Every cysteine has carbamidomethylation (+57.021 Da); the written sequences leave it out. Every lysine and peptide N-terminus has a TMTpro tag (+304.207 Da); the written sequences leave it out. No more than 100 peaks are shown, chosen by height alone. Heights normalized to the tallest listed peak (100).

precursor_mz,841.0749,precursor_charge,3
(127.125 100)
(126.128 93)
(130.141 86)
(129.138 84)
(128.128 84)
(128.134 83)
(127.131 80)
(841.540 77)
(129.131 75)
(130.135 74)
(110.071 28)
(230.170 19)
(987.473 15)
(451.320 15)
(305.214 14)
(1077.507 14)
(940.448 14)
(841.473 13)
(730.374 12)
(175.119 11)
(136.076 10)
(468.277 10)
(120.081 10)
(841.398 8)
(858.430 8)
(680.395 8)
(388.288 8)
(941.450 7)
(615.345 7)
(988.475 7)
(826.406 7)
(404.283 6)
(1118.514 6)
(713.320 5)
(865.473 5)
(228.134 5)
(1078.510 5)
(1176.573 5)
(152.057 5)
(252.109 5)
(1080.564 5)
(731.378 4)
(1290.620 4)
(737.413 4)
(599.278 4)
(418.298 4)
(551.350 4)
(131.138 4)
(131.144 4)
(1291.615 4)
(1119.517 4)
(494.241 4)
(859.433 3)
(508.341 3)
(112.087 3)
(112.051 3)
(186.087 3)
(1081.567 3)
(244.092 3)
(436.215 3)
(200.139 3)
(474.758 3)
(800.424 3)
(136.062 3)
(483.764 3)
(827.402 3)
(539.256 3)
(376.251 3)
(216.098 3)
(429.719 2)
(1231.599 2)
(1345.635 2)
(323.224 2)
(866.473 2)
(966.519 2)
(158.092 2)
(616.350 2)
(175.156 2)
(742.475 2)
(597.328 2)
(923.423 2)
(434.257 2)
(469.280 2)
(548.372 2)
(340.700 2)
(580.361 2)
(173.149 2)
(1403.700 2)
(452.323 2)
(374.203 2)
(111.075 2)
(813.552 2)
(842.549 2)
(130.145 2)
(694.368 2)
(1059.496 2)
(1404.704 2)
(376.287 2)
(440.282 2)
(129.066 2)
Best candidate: YFDQEMLNVHNLNYSSSR (confidence 0.99)
Mods: only the fixed ones
Chemical formula: C104[13C]7H166N28[15N]2O35S
Calculated monoisotopic mass: 2520.2028 Da
Share of listed intensity explained: 81%
Species: Homo sapiens
Observed mass: 2520.203 Da
Order not fixed by the main ion series: none
Matched peaks: y(1) at 175.119, y(4) at 436.215, y(5) at 599.278, y(6) at 713.320, y(7) at 826.406, y(8) at 940.448, y(9) at 1077.507, y(9)++ at 539.256, y(10) at 1176.573, y(11) at 1290.620, y(12) at 1403.700, b(1) at 468.277, b(2) at 615.345, b(3) at 730.374, b(4) at 858.430, b(5) at 987.473, b(6) at 1118.514, b(7) at 1231.599, b(8) at 1345.635, y(1)-NH3 at 158.092, y(8)-NH3 at 923.423, y(9)-H2O at 1059.496, a(1) at 440.282, int. LN-CO at 200.139, int. DQ-CO at 216.098, int. LN at 228.134, int. DQ at 244.092, int. HN at 252.109, immonium H at 110.071, immonium R-NH3 at 112.087, immonium F at 120.081, immonium Y at 136.076, whole tag at 305.214, reporter ion at 126.128, reporter ion at 127.125, reporter ion at 127.131, reporter ion at 128.128, reporter ion at 128.134, reporter ion at 129.131, reporter ion at 129.138, reporter ion at 130.135, reporter ion at 130.141, reporter ion at 130.145, reporter ion at 131.138, reporter ion at 131.144, immonium H isotope at 111.075, b(1) isotope at 469.280, b(2) isotope at 616.350, b(3) isotope at 731.378, y(7) isotope at 827.402, b(4) isotope at 859.433, y(8) isotope at 941.450, b(5) isotope at 988.475, y(9) isotope at 1078.510, b(6) isotope at 1119.517, y(11) isotope at 1291.615, y(12) isotope at 1404.704

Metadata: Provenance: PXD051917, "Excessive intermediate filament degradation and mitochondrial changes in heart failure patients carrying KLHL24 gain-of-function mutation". Sample species: Homo sapiens. Digestion of the proteins employed trypsin. Mass spectrometer Orbitrap Exploris 480, fragmentation HCD.